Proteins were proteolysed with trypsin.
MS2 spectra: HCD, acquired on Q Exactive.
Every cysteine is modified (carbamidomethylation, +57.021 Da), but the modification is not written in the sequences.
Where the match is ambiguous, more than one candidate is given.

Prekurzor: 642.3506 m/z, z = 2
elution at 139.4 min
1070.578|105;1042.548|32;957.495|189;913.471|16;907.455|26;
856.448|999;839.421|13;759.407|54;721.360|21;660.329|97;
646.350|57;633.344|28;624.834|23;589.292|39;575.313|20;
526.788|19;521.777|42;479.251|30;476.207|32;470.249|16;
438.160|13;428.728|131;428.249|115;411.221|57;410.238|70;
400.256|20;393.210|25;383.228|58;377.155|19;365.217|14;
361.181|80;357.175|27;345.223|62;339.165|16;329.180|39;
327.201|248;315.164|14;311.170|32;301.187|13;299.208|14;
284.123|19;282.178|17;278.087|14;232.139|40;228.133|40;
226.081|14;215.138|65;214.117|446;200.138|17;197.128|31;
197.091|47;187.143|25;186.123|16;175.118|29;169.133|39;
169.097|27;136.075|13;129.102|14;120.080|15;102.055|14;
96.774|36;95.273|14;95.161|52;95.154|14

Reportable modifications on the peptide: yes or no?
None to report.

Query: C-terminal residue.
Arginine, symbol R.

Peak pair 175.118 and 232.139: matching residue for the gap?
The difference is 57.021, which corresponds to glycine (G), residue mass 57.021.

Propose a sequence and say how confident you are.
VNLTPVAIDEGR, high

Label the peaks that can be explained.
856.448 y8 | 214.117 b2 | 327.201 b3 | 957.495 y9 | 428.728 y8^2 | 428.249 b4 | 1070.578 y10 | 660.329 y6 | 361.181 y3 | 410.238 b4-H2O | 215.138 LT internal | 411.221 b4-NH3 | 197.091 b2-NH3 | 228.133 NL internal | 232.139 y2 | 329.180 NLT internal | 169.133 PV-CO internal | 589.292 y5 | 476.207 y4 | 311.170 NLT-H2O internal | 197.128 PV internal | 479.251 y9^2 | 175.118 y1 | 633.344 parent-H2O^2 | 187.143 LT-CO internal | 400.256 a4 | 526.788 y10-H2O^2 | 200.138 NL-CO internal | 186.123 a2 | 470.249 y9-H2O^2 | 299.208 a3 | 102.055 imm(E) | 839.421 y8-NH3

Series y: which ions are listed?
y1, y2, y3, y4, y5, y6, y8, y9 and y10.

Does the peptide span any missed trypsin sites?
No missed cleavages.